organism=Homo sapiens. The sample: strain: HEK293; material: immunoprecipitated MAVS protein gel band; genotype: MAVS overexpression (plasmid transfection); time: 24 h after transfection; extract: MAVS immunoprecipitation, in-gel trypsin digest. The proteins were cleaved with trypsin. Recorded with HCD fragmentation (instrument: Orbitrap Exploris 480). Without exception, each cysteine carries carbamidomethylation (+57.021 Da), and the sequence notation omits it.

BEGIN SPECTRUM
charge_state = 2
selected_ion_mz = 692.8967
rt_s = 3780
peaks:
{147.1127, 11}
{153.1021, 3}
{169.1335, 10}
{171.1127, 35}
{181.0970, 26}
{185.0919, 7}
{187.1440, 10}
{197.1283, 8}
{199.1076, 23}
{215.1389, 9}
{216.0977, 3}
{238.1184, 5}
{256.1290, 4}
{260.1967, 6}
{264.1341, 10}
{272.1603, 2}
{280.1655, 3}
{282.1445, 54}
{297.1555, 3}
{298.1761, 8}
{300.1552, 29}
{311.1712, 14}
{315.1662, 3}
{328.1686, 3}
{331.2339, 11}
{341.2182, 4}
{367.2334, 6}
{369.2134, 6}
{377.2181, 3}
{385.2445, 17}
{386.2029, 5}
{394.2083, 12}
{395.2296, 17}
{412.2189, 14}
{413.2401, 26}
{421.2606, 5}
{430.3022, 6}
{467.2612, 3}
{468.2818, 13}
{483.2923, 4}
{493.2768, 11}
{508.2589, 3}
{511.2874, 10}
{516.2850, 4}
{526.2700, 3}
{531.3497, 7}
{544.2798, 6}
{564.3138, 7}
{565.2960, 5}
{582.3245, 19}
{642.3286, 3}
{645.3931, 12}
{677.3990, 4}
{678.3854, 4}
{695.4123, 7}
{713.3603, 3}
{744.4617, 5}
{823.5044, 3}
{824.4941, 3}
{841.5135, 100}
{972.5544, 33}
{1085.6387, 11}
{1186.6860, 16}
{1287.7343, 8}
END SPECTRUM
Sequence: PTTLMPVNTVALK (very strong)
Error: -0.5 ppm
Cleavages seen: 12 of 12
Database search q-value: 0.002
Protein's organism: Homo sapiens
Neutral mass: 1383.779 Da
Cleavage: one end was not made by the enzyme
Peaks accounted for: 841.5135: y8 | 282.1445: b3-H2O | 171.1127: a2 | 972.5544: y9 | 300.1552: b3 | 413.2401: b4 | 181.0970: b2-H2O | 199.1076: b2 | 582.3245: internal PVNTVA | 385.2445: a4 | 395.2296: b4-H2O | 1186.6860: y11 | 311.1712: internal PVN | 412.2189: internal PVNT | 645.3931: y6 | 1085.6387: y10 | 331.2339: y3 | 147.1127: y1 | 169.1335: internal PV-CO | 511.2874: internal PVNTV | 187.1440: internal TL-CO | 215.1389: internal TL | 197.1283: internal PV | 1287.7343: y12 | 531.3497: y5 | 430.3022: y4 | 260.1967: y2 | 544.2798: b5 | 421.2606: y8²⁺ | 386.2029: internal NTVA | 744.4617: y7 | 516.2850: a5 | 328.1686: internal MPV | 526.2700: b5-H2O | 823.5044: y8-H2O | 315.1662: internal VNT | 297.1555: internal VNT-H2O | 824.4941: y8-NH3 | 216.0977: internal NT | 272.1603: a3